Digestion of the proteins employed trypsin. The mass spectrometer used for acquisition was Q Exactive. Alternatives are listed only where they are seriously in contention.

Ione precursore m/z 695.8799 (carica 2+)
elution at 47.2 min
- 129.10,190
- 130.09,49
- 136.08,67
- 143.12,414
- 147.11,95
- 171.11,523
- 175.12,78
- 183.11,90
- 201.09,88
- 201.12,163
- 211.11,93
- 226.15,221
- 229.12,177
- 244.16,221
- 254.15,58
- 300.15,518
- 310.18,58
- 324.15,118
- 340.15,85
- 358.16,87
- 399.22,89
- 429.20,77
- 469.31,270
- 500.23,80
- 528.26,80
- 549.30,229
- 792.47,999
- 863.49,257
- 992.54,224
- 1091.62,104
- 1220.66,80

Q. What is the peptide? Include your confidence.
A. AVEVEAPPEPKPK - 0.99

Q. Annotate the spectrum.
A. y1 +K = 147.11; y2 +P = 244.16; y4 +PK = 469.31; y7 +PPE = 792.47; y8 +A = 863.49; y9 +E = 992.54; y10 +V = 1091.62; y11 +E = 1220.66; b2 +AV = 171.11; b3 +E = 300.15; b4 +V = 399.22; b5 +E = 528.26; y1-H2O = 129.10; y1-NH3 = 130.09; y2-H2O = 226.15; a2 = 143.12; internal EA = 201.09; internal VE-CO = 201.12; internal VE-H2O = 211.11; internal VE = 229.12; internal PPE = 324.15; internal EVE = 358.16; internal EVEA = 429.20; internal PPEPK = 549.30